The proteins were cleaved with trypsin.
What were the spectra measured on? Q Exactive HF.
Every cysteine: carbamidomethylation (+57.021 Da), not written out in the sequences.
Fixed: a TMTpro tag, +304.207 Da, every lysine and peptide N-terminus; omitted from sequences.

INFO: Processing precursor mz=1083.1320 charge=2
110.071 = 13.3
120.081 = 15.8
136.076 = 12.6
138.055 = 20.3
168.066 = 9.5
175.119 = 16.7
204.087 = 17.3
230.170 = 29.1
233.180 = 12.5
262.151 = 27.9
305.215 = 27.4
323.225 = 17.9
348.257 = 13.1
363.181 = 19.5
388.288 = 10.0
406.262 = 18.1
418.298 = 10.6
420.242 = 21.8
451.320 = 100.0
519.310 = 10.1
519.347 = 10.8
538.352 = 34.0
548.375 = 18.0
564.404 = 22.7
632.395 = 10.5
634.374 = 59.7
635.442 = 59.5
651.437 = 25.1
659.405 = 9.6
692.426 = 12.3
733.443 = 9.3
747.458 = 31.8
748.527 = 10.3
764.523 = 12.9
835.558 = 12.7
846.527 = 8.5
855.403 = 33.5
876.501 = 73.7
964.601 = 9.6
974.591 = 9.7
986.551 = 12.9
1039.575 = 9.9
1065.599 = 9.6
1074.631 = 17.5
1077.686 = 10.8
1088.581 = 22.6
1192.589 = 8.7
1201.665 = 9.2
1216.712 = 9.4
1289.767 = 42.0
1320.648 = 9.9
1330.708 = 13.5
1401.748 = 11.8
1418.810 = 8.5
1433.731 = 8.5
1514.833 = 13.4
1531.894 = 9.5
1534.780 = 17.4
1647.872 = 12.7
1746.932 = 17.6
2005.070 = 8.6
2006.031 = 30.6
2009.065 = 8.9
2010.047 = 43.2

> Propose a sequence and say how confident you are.
TIDIEPDIEALLSK, very strong, 99%

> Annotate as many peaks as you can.
305.22,intact tag
406.26,b1
451.32,y1
519.35,b2
538.35,y2
634.37,b3
651.44,y3
747.46,b4
764.52,y4
835.56,y5
876.50,b5
964.60,y6
1077.69,y7
1088.58,b7
1201.67,b8
1289.77,y9
1330.71,b9
1401.75,b10
1418.81,y10
1514.83,b11
1531.89,y11

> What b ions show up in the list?
b1, b2, b3, b4, b5, b7, b8, b9, b10 and b11.

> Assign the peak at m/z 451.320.
The signal at m/z 451.320 corresponds to y1, namely the last residue (K), charge 1+.

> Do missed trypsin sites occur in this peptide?
Zero.